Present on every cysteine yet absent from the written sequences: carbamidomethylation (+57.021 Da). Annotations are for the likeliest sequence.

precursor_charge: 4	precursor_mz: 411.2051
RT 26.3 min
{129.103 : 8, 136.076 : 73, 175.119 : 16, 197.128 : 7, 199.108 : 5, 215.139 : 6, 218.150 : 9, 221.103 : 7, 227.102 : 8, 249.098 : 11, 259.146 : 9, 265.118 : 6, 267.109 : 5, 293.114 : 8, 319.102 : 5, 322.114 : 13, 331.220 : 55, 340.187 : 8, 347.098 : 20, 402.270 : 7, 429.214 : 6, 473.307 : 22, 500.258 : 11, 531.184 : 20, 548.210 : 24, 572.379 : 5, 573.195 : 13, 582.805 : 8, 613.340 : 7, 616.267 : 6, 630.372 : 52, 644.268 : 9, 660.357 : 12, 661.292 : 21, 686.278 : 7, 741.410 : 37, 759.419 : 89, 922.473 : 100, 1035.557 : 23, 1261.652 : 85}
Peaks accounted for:
136.076 imm. Y
175.119 y1
199.108 int(PE-28)
227.102 int(PE)
249.098 int(EH-18)
259.146 y4^2
265.118 int(YE-28)
267.109 int(EH)
293.114 int(YE)
331.220 y2
340.187 int(PEL)
500.258 y4-17
582.805 y9^2
613.340 y5-17
630.372 y5
741.410 y6-18
759.419 y6
922.473 y7
1035.557 y8
1261.652 y10
Sequence: NEHPELYEIADRR
How sure: 0.99
Alternatives: none
Modifications: none
Formula: C70H108N22O24
Explained intensity: 73%
Source protein: Exo-1,4-beta-D-glucosaminidase (SMACR_05835, A0A8S8ZJT7)
Position in protein: 395-407
Taxon: Sordaria macrospora
Observed mass: 1640.791 Da
Residues the ladder does not order: N1-H3, A10-D11

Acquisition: The specimen is from Sordaria macrospora. The sample: strain: R19027 (wild type); genotype: wild type; genome: PRJNA391581; material: mycelium; time: 7 days; medium: BMM liquid medium; method: trypsin digestion, pH 8. Proteins were subjected to digestion with trypsin.